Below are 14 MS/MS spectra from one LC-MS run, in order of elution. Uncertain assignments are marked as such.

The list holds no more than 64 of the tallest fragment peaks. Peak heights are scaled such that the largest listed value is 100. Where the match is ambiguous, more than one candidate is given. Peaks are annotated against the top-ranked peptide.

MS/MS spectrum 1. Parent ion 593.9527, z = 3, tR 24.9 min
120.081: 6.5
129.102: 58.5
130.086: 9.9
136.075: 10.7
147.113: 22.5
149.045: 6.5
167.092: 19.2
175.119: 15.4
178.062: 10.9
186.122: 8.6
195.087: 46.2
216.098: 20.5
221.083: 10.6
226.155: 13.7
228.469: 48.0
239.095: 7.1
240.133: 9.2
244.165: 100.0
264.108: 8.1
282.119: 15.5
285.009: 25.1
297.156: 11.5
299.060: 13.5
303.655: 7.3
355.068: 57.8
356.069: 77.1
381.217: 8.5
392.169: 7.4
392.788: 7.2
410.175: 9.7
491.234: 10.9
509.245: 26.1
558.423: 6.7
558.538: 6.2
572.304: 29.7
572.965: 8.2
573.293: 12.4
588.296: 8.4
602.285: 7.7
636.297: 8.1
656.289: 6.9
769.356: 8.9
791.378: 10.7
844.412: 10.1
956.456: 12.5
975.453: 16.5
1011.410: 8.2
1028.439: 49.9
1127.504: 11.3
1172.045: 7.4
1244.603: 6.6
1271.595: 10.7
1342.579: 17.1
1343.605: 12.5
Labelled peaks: 129.102 y1-H2O, 130.086 y1-NH3, 147.113 y1, 167.092 a2, 195.087 b2, 226.155 y2-H2O, 244.165 y2, 264.108 b3-H2O, 282.119 b3, 297.156 int. PAQ, 303.655 b6²⁺, 392.169 b4-H2O, 410.175 b4, 491.234 b5-H2O, 509.245 b5, 636.297 y11²⁺, 844.412 y7, 975.453 y8, 1271.595 y11
Leading candidate: GHSQVPAQMEEARDPK
Conf.: 99%

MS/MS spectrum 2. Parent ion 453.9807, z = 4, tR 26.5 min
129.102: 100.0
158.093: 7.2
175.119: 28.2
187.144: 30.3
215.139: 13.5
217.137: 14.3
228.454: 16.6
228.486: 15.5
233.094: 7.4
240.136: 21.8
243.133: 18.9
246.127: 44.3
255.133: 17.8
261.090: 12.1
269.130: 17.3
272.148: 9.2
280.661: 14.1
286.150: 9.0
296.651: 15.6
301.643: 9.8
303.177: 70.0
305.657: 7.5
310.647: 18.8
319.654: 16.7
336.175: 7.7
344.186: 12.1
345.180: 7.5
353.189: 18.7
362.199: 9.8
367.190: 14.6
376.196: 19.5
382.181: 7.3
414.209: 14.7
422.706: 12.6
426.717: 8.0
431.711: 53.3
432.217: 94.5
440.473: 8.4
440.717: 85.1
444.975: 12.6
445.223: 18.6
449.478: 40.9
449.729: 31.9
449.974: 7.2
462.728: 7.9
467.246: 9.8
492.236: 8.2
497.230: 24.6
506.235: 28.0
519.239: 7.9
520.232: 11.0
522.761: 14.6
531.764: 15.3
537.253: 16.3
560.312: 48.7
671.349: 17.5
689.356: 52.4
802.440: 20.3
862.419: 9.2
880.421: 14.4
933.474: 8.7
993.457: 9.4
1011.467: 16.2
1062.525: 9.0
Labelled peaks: 158.093 y1-NH3, 175.119 y1, 187.144 int. TI-CO, 215.139 int. TI, 233.094 int. EM-CO, 243.133 int. IE, 261.090 int. EM, 269.130 b4²⁺, 272.148 y4-NH3²⁺, 280.661 y4²⁺, 286.150 y2-NH3, 303.177 y2, 310.647 b5-H2O²⁺, 319.654 b5²⁺, 336.175 y5-H2O²⁺, 345.180 y5²⁺, 367.190 b6-H2O²⁺, 376.196 b6²⁺, 382.181 b3-H2O, 414.209 y3-H2O, 431.711 b7-H2O²⁺, 432.217 y3, 440.717 b7²⁺, 449.478 prec-H2O⁴⁺, 449.729 prec-NH3⁴⁺, 467.246 y7²⁺, 497.230 b8-H2O²⁺, 506.235 b8²⁺, 519.239 b4-H2O, 520.232 b4-NH3, 522.761 y8-H2O²⁺, 531.764 y8²⁺, 537.253 b4, 560.312 y4, 671.349 y5-H2O, 689.356 y5, 802.440 y6, 862.419 b7-H2O, 880.421 b7, 933.474 y7, 993.457 b8-H2O, 1011.467 b8, 1062.525 y8
Leading candidate: ENRHTIEMIEKEQR
Conf.: 99%

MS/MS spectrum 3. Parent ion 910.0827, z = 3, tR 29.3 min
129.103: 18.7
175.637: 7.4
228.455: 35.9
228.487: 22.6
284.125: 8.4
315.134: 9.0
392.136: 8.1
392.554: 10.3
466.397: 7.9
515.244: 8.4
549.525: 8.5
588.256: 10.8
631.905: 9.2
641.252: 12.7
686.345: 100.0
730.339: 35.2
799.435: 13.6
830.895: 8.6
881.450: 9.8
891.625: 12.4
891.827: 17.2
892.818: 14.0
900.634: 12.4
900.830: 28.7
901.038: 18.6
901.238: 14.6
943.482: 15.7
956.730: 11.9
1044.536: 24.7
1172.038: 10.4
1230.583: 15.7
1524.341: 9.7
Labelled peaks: 129.103 y1-H2O, 284.125 int. PGE, 515.244 b5, 641.252 int. PGEQND, 686.345 y6, 730.339 b7, 799.435 y7, 943.482 y9, 1044.536 y10, 1230.583 y12
Leading candidate: AAKEDSQPGEQNDQGETGSLPGQQEK
Conf.: 90%

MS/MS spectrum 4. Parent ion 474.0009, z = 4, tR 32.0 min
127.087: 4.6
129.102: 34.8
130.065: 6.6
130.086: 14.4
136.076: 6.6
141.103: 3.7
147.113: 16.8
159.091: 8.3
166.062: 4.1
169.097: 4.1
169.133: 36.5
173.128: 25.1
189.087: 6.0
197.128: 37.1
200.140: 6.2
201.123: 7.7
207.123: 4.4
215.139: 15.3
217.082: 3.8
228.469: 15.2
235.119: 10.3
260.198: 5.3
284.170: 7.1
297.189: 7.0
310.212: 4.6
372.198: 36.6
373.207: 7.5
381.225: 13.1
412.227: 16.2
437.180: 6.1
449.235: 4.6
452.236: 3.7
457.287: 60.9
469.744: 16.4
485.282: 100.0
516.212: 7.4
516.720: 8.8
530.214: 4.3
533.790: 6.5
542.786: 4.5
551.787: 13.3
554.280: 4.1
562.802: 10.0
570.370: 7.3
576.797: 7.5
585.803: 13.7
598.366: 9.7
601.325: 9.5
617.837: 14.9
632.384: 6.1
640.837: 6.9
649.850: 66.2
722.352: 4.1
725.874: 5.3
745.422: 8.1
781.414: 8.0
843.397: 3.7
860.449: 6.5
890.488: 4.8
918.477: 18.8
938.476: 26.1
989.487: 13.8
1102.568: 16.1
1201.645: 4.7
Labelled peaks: 215.139 a2, 372.198 y3-H2O, 412.227 y12³⁺, 469.744 y9²⁺, 533.790 y10²⁺, 617.837 y12²⁺, 725.874 y14²⁺, 938.476 y9
Leading candidate: EISLSEPAKPGSAHVQSR
Conf.: 60%
Looks chimeric with: RTNIIPVIEDARHPHK, charge 4, m/z 474.77; its peaks: 147.113 y1, 284.170 y2, 381.225 y3, 485.282 b4, 598.366 b5, 745.422 y6, 860.449 y7, 989.487 y8, 1102.568 y9, 1201.645 y10

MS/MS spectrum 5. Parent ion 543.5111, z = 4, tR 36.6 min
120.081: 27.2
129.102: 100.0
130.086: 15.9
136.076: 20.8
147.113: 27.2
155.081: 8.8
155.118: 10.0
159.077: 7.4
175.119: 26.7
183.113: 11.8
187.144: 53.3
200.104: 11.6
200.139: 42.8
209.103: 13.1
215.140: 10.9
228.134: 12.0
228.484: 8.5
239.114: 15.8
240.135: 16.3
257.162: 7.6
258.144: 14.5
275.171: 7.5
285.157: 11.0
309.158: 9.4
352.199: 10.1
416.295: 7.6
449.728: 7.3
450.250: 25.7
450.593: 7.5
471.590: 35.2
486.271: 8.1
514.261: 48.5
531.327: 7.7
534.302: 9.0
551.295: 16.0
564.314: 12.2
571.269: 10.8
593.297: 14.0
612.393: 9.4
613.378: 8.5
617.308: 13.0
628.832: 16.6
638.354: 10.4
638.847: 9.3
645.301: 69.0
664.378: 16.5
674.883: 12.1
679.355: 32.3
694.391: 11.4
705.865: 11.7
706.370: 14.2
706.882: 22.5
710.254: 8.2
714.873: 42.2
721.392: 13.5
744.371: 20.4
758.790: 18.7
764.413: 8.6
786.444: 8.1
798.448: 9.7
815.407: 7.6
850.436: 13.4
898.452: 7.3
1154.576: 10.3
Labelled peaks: 136.076 imm(Y), 175.119 y1, 200.139 a2, 228.134 b2, 257.162 y4-H2O²⁺, 416.295 y3, 449.728 y7²⁺, 531.327 y4, 571.269 y10²⁺, 694.391 y5, 898.452 y7
Leading candidate: NLASEKQQMGADGM(+15.99)YDKLR
Conf.: 90%
Looks chimeric with: TLHAQIIEKDAM(+15.99)IK, charge 3, m/z 542.97; its peaks: 147.113 y1, 215.140 b2, 352.199 b3, 551.295 b5, 593.297 y5, 664.378 b6, 721.392 y6, 850.436 y7

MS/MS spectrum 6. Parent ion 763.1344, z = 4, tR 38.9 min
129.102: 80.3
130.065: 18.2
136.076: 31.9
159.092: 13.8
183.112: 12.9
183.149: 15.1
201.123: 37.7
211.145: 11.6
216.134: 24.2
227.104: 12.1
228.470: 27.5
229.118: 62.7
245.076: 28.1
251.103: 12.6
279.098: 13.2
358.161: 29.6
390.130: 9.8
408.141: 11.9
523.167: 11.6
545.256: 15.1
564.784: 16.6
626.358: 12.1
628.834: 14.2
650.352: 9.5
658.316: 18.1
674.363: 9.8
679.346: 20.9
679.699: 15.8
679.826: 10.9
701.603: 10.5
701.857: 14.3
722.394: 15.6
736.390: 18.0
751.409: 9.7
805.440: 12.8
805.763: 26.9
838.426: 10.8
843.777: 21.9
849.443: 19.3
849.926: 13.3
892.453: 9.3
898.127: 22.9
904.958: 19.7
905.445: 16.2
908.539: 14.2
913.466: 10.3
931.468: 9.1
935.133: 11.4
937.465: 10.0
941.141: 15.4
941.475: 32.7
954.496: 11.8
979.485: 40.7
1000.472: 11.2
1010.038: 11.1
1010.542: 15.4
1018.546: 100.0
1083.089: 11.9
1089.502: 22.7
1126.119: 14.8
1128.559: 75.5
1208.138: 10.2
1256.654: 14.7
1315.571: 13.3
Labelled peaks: 129.102 y1-H2O, 136.076 imm(Y), 159.092 imm(W), 183.149 int. PI-CO, 201.123 a2, 211.145 int. PI, 216.134 int. SK, 229.118 b2, 245.076 int. DE, 251.103 int. YS, 279.098 int. YD, 358.161 b3, 390.130 int. DEY-H2O, 408.141 int. DEY, 523.167 int. DEYD, 564.784 y8²⁺, 626.358 y4, 628.834 y9²⁺, 843.777 y20³⁺, 849.443 y13²⁺, 898.127 y21³⁺, 904.958 y14-NH3²⁺, 941.141 y22³⁺, 941.475 y22³⁺+i, 979.485 y23³⁺, 1010.038 y16-NH3²⁺, 1010.542 y16-NH3²⁺+i, 1018.546 y16²⁺, 1126.119 y18²⁺, 1128.559 y8, 1256.654 y9
Leading candidate: IDEYDYSKPIQGQQKKPFEEHWRK
Conf.: 99%

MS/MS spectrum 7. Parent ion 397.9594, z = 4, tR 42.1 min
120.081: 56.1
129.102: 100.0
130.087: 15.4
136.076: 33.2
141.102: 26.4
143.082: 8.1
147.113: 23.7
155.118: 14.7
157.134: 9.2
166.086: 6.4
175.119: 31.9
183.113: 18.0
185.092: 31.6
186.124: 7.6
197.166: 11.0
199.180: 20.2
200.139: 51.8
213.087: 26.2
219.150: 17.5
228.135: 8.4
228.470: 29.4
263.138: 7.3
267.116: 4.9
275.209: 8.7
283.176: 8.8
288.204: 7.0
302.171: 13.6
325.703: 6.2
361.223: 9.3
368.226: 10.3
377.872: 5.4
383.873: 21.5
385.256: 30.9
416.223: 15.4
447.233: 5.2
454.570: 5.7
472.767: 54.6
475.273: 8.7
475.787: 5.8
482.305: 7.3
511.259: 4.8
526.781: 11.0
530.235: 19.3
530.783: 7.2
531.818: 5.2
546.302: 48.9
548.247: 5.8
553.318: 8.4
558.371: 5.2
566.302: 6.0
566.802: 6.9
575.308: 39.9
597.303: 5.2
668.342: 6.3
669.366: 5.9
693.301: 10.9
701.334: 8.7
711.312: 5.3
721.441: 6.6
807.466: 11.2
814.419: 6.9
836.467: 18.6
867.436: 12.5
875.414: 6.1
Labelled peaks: 120.081 imm(F), 129.102 y1-H2O, 130.087 y1-NH3, 147.113 y1, 200.139 a2, 228.135 b2, 275.209 y2, 283.176 int. PGK, 383.873 y10³⁺, 454.570 y12³⁺, 526.781 y9²⁺, 553.318 y4, 566.302 y10-H2O²⁺, 566.802 y10-NH3²⁺, 575.308 y10²⁺, 597.303 int. PGKAQD, 668.342 y5, 867.436 y7
Leading candidate: NLPDPGKAQDFMKK
Conf.: 99%
Looks chimeric with: EFRDYPPLR, charge 3, m/z 398.21; its peaks: 175.119 y1, 288.204 y2, 385.256 y3, 482.305 y4, 548.247 b4, 711.312 b5

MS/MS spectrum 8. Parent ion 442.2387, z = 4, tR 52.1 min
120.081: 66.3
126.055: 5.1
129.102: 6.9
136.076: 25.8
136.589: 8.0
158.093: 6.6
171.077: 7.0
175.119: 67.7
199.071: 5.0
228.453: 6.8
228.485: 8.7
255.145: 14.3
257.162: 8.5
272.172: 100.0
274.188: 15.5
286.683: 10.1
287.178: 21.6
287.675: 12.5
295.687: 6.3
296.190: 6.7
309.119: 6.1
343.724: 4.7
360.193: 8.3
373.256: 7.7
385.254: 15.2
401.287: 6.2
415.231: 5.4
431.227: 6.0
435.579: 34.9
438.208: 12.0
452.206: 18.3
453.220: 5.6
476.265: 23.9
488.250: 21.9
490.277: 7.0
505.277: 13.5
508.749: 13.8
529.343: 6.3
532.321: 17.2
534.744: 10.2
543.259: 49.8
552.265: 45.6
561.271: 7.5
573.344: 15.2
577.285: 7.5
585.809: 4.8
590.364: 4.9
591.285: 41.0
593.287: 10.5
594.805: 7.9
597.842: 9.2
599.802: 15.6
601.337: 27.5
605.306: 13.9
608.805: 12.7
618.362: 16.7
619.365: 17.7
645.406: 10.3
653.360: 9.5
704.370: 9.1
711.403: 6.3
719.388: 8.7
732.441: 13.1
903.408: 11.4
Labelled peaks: 120.081 imm(F), 136.589 y2²⁺, 158.093 y1-NH3, 175.119 y1, 199.071 b2-H2O, 255.145 y2-NH3, 272.172 y2, 385.254 y3, 452.206 b8-H2O²⁺, 508.749 b9-H2O²⁺, 532.321 y4, 552.265 b10-H2O²⁺, 561.271 b10²⁺, 608.805 b11-H2O²⁺, 618.362 y10²⁺, 645.406 y5, 711.403 y12²⁺, 732.441 y6, 903.408 b8-H2O
Leading candidate: ESQGERPHLSLFIPR
Conf.: 99%

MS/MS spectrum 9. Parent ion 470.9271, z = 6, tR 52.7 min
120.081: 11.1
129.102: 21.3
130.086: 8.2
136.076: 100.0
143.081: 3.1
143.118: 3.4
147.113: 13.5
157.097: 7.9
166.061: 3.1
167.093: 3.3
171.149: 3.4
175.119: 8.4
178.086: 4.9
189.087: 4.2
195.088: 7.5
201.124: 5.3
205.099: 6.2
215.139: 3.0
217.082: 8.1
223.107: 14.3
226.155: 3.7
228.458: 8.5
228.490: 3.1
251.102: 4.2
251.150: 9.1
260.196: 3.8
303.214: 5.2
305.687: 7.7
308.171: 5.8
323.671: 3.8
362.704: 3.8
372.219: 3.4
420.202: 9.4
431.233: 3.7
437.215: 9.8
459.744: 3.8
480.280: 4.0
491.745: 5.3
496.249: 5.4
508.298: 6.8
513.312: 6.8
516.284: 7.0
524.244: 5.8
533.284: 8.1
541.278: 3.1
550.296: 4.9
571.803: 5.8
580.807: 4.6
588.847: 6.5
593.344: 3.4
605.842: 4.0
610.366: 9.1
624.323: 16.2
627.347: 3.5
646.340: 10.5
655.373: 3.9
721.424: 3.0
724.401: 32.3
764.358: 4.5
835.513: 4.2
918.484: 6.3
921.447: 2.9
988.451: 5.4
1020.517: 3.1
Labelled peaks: 136.076 imm(Y), 175.119 y1, 251.150 b2, 305.687 y5²⁺, 308.171 int. HIG, 323.671 b6-H2O²⁺, 372.219 y10³⁺, 437.215 int. HIGE, 513.312 y4, 550.296 b5, 593.344 y11²⁺, 610.366 y5, 721.424 y6-NH3, 835.513 y7
Leading candidate: IHIGENPYKNADGLIAHAAPKPPQLR
Conf.: 90%
Looks chimeric with: YSELGHPFGYLK, charge 3, m/z 470.91; its peaks: 147.113 y1, 251.102 b2, 260.196 y2, 480.280 y4, 627.347 y5, 724.401 y6, 918.484 y8, 988.451 b9

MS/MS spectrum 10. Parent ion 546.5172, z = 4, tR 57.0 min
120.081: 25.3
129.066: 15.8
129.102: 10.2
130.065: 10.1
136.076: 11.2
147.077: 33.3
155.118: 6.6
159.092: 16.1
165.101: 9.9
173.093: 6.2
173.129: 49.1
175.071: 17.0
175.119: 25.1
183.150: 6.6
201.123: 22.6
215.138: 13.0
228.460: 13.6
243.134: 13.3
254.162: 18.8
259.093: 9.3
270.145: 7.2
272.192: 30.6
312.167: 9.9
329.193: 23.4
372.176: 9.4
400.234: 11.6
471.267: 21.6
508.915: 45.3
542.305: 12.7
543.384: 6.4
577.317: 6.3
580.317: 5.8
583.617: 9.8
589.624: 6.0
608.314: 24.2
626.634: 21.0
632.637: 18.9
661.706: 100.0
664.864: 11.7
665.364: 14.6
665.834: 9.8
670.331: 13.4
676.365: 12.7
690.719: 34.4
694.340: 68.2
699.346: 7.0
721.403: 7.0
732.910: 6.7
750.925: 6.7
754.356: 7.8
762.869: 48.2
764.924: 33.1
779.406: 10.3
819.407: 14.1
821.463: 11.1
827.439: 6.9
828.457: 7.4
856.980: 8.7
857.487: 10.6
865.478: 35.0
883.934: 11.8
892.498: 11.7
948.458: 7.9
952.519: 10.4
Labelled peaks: 147.077 a2, 159.092 imm(W), 175.071 b2, 175.119 y1, 270.145 b3-H2O, 272.192 y4²⁺, 372.176 int. LEE, 508.915 y13³⁺, 589.624 y15³⁺, 608.314 y10²⁺, 632.637 y16³⁺, 665.834 y11²⁺, 670.331 y17³⁺, 694.340 y12²⁺, 699.346 y18³⁺, 754.356 y13-NH3²⁺, 762.869 y13²⁺, 819.407 y14²⁺, 827.439 y7-NH3, 883.934 y15²⁺, 948.458 y16²⁺
Leading candidate: SSLEELHGDANWGEDLRVR
Conf.: 99%

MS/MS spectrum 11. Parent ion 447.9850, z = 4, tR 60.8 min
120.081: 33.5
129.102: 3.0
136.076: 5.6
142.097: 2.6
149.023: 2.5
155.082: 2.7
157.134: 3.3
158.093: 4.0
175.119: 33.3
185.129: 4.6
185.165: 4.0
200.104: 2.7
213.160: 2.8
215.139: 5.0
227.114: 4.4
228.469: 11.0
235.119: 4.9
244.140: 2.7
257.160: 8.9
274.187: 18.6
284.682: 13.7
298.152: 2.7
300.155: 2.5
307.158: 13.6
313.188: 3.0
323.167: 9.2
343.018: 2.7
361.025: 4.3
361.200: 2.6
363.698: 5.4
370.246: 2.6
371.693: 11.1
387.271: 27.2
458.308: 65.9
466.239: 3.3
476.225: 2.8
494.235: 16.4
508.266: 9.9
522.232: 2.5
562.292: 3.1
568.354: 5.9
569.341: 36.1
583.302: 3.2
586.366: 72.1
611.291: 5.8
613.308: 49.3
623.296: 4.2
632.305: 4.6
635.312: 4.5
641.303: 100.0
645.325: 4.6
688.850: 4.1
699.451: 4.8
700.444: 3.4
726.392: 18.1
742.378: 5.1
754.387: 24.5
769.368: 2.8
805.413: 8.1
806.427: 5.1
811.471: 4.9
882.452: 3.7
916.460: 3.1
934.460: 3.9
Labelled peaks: 120.081 imm(F), 136.076 imm(Y), 158.093 y1-NH3, 175.119 y1, 215.139 a2, 300.155 b3, 323.167 y4²⁺, 361.200 y2, 371.693 y5²⁺, 508.266 y3, 623.296 y9-H2O²⁺, 632.305 y9²⁺, 645.325 y4, 688.850 y10²⁺, 742.378 y5
Leading candidate: IEGLISYRDPHFWR
Conf.: 99%

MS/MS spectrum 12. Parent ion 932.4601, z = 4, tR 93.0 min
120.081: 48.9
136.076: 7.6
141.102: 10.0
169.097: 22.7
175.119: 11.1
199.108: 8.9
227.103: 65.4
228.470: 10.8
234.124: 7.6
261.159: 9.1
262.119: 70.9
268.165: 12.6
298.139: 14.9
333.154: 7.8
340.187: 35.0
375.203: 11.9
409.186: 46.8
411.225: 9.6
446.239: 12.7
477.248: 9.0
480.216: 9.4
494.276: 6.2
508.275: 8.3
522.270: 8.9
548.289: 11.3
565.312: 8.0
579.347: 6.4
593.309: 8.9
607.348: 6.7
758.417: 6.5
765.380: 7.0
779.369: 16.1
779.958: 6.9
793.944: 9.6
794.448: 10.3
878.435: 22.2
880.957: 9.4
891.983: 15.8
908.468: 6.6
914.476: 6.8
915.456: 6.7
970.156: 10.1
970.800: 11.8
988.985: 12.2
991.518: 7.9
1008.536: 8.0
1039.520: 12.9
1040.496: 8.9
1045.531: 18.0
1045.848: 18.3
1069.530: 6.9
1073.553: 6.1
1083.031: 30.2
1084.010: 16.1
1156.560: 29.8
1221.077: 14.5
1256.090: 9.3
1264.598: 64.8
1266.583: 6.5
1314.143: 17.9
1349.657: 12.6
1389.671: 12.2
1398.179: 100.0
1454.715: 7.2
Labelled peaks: 120.081 imm(F), 141.102 int. AP-CO, 169.097 int. AP, 175.119 y1, 199.108 int. PE-CO, 227.103 int. PE, 234.124 a2, 261.159 int. FL, 262.119 b2, 268.165 int. PAV, 298.139 int. APE, 340.187 int. PEL, 375.203 int. NFL, 409.186 b3, 411.225 int. LAPE, 446.239 int. NFLA, 494.276 a4, 508.275 int. PELPA, 522.270 b4, 565.312 a5, 593.309 b5, 607.348 int. PELPAV, 880.957 y17²⁺, 914.476 b8-H2O, 915.456 b8-NH3, 970.156 y28³⁺, 988.985 y19²⁺, 1039.520 y20²⁺, 1045.531 y30³⁺, 1083.031 y21²⁺, 1156.560 y22²⁺, 1221.077 y23²⁺, 1256.090 y24-NH3²⁺, 1264.598 y24²⁺, 1314.143 y25²⁺, 1349.657 y26²⁺, 1389.671 y27-NH3²⁺, 1398.179 y27²⁺, 1454.715 y28²⁺
Leading candidate: FNFLAPELPAVSEFSTSETMGHSADRLAAAFAVSR
Conf.: 90%

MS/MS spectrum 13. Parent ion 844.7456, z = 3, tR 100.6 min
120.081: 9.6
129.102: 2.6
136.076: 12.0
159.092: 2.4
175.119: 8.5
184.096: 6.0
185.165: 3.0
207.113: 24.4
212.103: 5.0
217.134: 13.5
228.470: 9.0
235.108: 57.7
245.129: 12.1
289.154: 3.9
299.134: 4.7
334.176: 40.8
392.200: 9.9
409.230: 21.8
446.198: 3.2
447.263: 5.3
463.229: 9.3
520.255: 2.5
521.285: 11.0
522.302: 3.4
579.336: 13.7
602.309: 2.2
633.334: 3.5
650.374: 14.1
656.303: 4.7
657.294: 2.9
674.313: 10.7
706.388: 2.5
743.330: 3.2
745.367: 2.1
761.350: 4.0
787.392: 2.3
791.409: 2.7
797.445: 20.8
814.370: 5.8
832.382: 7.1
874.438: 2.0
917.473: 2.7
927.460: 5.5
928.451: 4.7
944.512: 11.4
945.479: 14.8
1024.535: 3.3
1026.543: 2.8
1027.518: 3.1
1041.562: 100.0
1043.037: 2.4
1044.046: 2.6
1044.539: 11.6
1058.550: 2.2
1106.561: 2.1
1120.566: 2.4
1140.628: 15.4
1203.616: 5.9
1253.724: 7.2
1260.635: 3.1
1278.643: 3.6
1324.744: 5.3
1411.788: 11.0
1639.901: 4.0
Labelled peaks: 129.102 y1-H2O, 159.092 imm(W), 602.309 y11²⁺, 791.409 y7, 1106.561 y10, 1203.616 y11
Leading candidate: EMAWGVEQGLLDPSDISESLLDK
Conf.: 60%

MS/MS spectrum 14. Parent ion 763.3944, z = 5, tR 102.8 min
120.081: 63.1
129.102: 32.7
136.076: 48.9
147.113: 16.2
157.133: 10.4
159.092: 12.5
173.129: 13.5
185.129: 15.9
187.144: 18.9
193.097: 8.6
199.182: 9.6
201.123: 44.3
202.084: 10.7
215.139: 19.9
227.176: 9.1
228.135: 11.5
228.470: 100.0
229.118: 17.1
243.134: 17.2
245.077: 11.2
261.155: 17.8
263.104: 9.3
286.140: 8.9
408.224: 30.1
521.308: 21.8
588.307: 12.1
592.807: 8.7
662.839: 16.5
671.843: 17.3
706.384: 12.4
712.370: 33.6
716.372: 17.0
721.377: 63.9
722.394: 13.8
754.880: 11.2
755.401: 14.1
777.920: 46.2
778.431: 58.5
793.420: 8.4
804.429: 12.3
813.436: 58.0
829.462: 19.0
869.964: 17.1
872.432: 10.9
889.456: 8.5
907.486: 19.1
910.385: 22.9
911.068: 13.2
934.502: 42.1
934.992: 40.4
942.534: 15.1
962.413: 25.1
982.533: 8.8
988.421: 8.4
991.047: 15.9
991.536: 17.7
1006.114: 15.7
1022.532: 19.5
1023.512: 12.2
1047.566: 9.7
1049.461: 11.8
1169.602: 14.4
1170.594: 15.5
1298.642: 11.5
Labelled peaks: 120.081 imm(F), 129.102 y1-H2O, 136.076 imm(Y), 147.113 y1, 157.133 int. IA-CO, 185.129 int. IA, 199.182 int. LL-CO, 201.123 a2, 202.084 int. NS, 215.139 int. LE-CO, 227.176 int. LL, 228.135 int. LN, 229.118 b2, 243.134 int. LE, 245.077 int. DE, 261.155 y2, 263.104 int. FD, 286.140 b3, 408.224 y3, 521.308 y4, 592.807 b11²⁺, 662.839 b13-H2O²⁺, 671.843 b13²⁺, 712.370 b14-H2O²⁺, 721.377 b14²⁺, 777.920 b15²⁺, 804.429 b16-H2O²⁺, 813.436 b16²⁺, 907.486 y8, 934.502 b18²⁺, 982.533 b19-NH3²⁺, 991.047 b19²⁺, 1169.602 y10, 1298.642 y11
Leading candidate: EVGRKPPTFGDASVIALELLNSGYEFDEGSIIFNK
Conf.: 99%

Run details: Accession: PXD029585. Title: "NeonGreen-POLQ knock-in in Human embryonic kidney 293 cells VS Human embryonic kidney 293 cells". Taxonomy: Homo sapiens. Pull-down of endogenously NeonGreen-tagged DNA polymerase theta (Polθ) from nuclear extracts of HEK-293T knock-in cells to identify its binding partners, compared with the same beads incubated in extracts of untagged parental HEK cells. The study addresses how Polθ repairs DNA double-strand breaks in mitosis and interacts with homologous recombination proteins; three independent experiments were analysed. Experimental condition: strain: HEK-293T; material: nuclear extract; extract: mNeonGreen-Trap immunoprecipitation. Protease for the digest: trypsin. These are HCD spectra acquired on Orbitrap Exploris 480.